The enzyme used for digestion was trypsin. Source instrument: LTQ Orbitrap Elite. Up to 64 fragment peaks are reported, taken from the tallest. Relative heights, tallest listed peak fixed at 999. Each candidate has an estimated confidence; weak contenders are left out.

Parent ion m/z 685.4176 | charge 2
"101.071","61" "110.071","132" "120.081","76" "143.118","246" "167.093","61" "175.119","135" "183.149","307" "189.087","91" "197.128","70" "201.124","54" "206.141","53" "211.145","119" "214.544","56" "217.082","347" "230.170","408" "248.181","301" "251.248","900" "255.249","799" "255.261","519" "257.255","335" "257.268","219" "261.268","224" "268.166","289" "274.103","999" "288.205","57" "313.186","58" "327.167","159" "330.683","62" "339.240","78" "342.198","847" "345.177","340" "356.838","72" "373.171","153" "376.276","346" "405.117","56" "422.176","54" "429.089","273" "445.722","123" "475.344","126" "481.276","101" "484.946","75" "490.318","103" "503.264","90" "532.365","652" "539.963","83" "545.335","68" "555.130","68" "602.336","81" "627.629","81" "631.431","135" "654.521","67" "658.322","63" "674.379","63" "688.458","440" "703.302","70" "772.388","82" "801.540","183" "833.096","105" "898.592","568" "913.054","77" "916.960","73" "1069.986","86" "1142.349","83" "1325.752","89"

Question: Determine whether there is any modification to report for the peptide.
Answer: Yes. Mods: a TMT 6/10/11-plex tag on K12.

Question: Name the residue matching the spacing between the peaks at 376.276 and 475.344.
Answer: It works out to 99.068, which fits valine (V) (residue mass 99.068).

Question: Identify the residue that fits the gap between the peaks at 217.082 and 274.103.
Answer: A gap of 57.021 fits glycine (G), residue mass 57.021.

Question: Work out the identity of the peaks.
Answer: 376.276 -> y1 +K[TMT6plex], 475.344 -> y2 +V, 532.365 -> y3 +G, 631.431 -> y4 +V, 688.458 -> y5 +G, 801.540 -> y6 +L, 898.592 -> y7 +P, 217.082 -> b2 +TD, 274.103 -> b3 +G, 373.171 -> b4 +V, 189.087 -> a2, 345.177 -> a4, 268.166 -> int. PLG, 313.186 -> int. GVGV, 230.170 -> intact tag

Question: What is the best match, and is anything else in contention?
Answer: TDGVVPLGVGVK[TMT6plex]
Confidence in the match: 99%
Alternatives: none found

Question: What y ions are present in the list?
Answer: y1, y2, y3, y4, y5, y6 and y7.

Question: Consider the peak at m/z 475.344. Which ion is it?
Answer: m/z 475.344: y2, the last 2 residues (VK), charge 1+.

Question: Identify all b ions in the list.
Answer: b2, b3 and b4.